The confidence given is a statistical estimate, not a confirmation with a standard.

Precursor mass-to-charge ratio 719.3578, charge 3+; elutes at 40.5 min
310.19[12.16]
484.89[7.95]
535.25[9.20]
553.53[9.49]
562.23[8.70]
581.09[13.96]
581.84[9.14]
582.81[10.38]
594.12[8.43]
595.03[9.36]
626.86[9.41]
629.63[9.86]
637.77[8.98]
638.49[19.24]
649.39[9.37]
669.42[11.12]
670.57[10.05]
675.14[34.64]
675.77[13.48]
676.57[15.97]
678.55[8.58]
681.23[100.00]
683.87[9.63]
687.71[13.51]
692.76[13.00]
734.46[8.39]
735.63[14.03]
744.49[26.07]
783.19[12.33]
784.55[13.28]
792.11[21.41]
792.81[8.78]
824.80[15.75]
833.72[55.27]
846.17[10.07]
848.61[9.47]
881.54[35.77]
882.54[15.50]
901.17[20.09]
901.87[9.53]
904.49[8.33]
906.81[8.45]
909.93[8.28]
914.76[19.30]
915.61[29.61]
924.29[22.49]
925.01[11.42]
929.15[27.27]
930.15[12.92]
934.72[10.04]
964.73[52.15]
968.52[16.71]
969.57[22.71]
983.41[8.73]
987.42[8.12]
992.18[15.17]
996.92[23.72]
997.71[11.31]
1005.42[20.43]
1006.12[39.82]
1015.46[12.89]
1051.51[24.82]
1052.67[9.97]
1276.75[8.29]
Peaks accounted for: 310.19: y2+ | 484.89: y8++ | 553.53: y9++ | 595.03: b10++ | 626.86: y10++ | 638.49: b11++ | 681.23: y17+++ | 735.63: b13++ | 744.49: y6+ | 792.11: b14++ | 833.72: b15-H2O++ | 881.54: y7+ | 882.54: y7+ M+1 | 904.49: b8+ | 924.29: b16++ | 929.15: y15++ | 964.73: y16++ | 968.52: y8+ | 1005.42: b17++ | 1051.51: b9+ | 1052.67: b9+ M+1
Candidates:
  N[Deamidated]LASRPYTFHSHGITYYK (90%)
Molecular formula: C100H142N26O28; Precursor mass error: +1.3 ppm; Explained intensity: 47%; Bonds covered: 12 of 17; Source protein: Ceruloplasmin (CP, P00450); Protein positions: 111-128; Observed mass: 2155.052 Da

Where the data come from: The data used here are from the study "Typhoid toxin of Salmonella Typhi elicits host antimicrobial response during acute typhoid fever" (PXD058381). The sample derives from Homo sapiens. Plasma proteomics of human participants challenged with wild-type toxigenic or toxin-negative Salmonella Typhi, compared with uninfected baseline samples. The study asks which host proteins are released in response to typhoid toxin during bacteraemia. The sample: material: blood plasma, immunodepleted of 14 abundant proteins. Protease for the digest: trypsin. Precursors were fragmented using CID; instrument: LTQ Orbitrap Elite. Fragment masses are of low resolution, good to about 0.5 m/z.